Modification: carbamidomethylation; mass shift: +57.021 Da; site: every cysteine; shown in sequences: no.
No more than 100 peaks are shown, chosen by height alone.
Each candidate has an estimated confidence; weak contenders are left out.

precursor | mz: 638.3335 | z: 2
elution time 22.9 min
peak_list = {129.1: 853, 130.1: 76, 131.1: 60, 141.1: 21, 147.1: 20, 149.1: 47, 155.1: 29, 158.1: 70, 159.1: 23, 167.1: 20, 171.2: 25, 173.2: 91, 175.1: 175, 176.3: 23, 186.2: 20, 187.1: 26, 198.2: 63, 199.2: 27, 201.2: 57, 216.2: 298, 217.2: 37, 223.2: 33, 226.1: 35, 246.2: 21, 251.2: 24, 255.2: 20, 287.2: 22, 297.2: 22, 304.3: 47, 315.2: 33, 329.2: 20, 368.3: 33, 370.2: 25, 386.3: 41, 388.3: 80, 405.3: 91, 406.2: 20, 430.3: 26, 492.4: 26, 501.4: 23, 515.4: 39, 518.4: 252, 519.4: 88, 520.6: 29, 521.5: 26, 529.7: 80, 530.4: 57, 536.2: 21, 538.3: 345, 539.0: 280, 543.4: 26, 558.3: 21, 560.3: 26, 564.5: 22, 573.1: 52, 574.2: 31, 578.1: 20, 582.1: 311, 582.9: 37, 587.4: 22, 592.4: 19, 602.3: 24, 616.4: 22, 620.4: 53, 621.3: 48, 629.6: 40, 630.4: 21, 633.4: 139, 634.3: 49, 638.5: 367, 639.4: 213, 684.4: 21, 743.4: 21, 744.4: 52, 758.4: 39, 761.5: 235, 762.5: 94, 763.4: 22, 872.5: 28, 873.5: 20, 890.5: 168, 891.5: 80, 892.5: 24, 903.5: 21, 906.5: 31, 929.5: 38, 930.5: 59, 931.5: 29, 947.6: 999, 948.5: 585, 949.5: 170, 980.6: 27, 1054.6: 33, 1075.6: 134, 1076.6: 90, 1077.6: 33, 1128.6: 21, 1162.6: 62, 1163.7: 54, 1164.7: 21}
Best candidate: LSKGEQDLTER (99%)
PTMs: none; Molecular formula: C52H90N16O21; Monoisotopic mass: 1274.6466 Da; Mass error: +4.5 ppm; Neutral mass: 1274.652 Da
Assigned peaks: 173.2 [a2] | 175.1 [y1] | 201.2 [b2] | 287.2 [y2-NH3] | 304.3 [y2] | 329.2 [b3] | 368.3 [b4-H2O] | 386.3 [b4] | 388.3 [y3-NH3] | 405.3 [y3] | 406.2 [y3 M+1] | 501.4 [y4-NH3] | 515.4 [b5] | 518.4 [y4] | 519.4 [y4 M+1] | 538.3 [y9²⁺] | 582.1 [y10²⁺] | 633.4 [y5] | 634.3 [y5 M+1] | 743.4 [y6-H2O] | 744.4 [y6-NH3] | 758.4 [b7] | 761.5 [y6] | 762.5 [y6 M+1] | 872.5 [y7-H2O] | 890.5 [y7] | 891.5 [y7 M+1] | 929.5 [y8-H2O] | 930.5 [y8-NH3] | 931.5 [y8-NH3 M+1] | 947.6 [y8] | 948.5 [y8 M+1] | 1075.6 [y9] | 1076.6 [y9 M+1] | 1162.6 [y10] | 1163.7 [y10 M+1]

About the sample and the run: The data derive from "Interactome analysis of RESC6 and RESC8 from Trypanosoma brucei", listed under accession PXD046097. Sample species: Trypanosoma brucei. Sample conditions: strain: procyclic form 29-13; material: mitochondrial extract; extract: streptavidin pulldown of biotinylated proteins; genotype: RESC8-TurboID, RESC14 RNAi. The digest was prepared with trypsin. Instrument and fragmentation method: Orbitrap Fusion Lumos, HCD. Low-resolution MS/MS; allow 0.5 m/z on fragment masses.